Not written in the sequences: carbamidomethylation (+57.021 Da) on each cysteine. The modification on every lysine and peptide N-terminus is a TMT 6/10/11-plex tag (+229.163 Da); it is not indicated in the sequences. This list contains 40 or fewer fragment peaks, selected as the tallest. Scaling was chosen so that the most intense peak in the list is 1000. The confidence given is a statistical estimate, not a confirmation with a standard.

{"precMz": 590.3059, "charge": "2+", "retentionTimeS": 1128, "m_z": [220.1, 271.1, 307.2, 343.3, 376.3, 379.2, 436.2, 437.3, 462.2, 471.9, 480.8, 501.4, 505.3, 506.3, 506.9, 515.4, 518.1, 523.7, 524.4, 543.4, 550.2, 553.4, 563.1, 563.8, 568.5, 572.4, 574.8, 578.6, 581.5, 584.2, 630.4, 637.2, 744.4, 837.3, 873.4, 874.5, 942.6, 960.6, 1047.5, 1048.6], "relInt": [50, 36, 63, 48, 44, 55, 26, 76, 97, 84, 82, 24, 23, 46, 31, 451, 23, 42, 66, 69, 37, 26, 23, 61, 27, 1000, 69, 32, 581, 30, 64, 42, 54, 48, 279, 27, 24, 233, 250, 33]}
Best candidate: ISLSNESSN
Conf.: very high, 99%
Elemental formula: C45[13C]4H83N12[15N]O20; Calculated monoisotopic mass: 1178.5982 Da; Precursor mass error: -0.8 ppm; Intensity explained: 54%; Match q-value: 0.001; Source protein: Glycogen phosphorylase, liver form (Pygl, Q9ET01); Protein positions: 835-843; Organism: Mus musculus; Neutral mass: 1178.597 Da; Termini: one end was not made by the enzyme; Order taken from the database: S2-L3
Peaks accounted for:
mz,ion
220.1,y2
307.2,y3
343.3,b1
436.2,y4
515.4,a3
543.4,b3
550.2,y5
581.5,prec-18^2+
630.4,b4
637.2,y6
744.4,b5
837.3,y8
873.4,b6
874.5,b6 isotope
942.6,b7-18
960.6,b7
1047.5,b8
1048.6,b8 isotope

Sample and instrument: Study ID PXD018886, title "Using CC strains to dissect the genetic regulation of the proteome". Source organism: Mus musculus. The peptides result from digestion with trypsin. The spectra come from Orbitrap Fusion Lumos, and fragmentation was by CID. The fragment scans are low resolution (about ±0.5 m/z).